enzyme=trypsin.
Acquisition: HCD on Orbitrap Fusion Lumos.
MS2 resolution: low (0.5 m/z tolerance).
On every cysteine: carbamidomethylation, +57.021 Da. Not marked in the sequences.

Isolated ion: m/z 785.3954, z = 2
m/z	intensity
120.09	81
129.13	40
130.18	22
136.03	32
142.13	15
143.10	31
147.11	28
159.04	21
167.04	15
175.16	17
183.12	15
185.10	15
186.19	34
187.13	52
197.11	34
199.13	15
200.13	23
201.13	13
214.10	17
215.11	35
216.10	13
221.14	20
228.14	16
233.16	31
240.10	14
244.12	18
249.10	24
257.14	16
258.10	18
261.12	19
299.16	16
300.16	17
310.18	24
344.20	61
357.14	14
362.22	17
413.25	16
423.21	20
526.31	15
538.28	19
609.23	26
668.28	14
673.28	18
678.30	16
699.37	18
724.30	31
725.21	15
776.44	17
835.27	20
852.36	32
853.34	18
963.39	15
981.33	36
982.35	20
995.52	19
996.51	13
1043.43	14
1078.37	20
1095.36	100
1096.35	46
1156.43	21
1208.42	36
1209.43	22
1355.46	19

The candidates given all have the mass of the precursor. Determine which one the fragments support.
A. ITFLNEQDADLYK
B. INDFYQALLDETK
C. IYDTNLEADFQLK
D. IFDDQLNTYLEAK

A. b and y ions matched: 14 for A, 4 for B, 2 for C and 4 for D.

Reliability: very strong, 99%
Interpreted peaks:
  120.09 F immonium
  129.13 y1-H2O
  136.03 Y immonium
  147.11 y1
  187.13 a2
  197.11 b2-H2O
  215.11 b2
  310.18 y2
  344.20 b3-H2O
  362.22 b3
  423.21 y3
  538.28 y4
  609.23 y5
  678.30 y11++
  724.30 y6
  725.21 y6 13C
  776.44 prec-H2O++
  852.36 y7
  853.34 y7 13C
  963.39 y8-H2O
  981.33 y8
  982.35 y8 13C
  1078.37 y9-NH3
  1095.36 y9
  1096.35 y9 13C
  1208.42 y10
  1209.43 y10 13C
  1355.46 y11